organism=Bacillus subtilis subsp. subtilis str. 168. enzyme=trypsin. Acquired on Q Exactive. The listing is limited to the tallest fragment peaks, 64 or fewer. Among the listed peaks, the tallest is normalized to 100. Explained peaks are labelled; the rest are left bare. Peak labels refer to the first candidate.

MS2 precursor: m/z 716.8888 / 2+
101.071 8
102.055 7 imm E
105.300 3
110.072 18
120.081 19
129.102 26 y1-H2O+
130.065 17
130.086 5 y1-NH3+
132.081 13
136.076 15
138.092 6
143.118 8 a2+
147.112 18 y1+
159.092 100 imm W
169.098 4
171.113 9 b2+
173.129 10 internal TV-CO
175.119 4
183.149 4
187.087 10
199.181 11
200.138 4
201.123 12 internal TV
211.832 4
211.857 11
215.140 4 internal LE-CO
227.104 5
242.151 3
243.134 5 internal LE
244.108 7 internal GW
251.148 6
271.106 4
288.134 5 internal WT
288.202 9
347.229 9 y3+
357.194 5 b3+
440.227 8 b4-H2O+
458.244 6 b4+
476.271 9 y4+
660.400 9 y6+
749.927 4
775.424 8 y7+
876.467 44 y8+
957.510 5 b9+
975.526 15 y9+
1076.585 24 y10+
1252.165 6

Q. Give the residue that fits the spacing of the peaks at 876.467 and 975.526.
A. Peak-to-peak difference 99.059; matches valine (V), residue mass 99.068.

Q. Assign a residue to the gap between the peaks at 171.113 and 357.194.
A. The gap equals 186.081 and corresponds to tryptophan (W), which has a residue mass of 186.079.

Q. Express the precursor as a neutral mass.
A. The calculation (m/z − 1.00728) × 2 returns 1431.763 Da.

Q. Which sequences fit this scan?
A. LGWTVTDALESIK, 99%

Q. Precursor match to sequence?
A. The calculated m/z equals 716.8877; accordingly, the error equals +1.5 ppm.

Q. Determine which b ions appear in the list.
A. b2, b3, b4 and b9.

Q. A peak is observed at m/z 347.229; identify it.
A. That's y3+ at m/z 347.229, in other words the last 3 residues (SIK), charge 1+.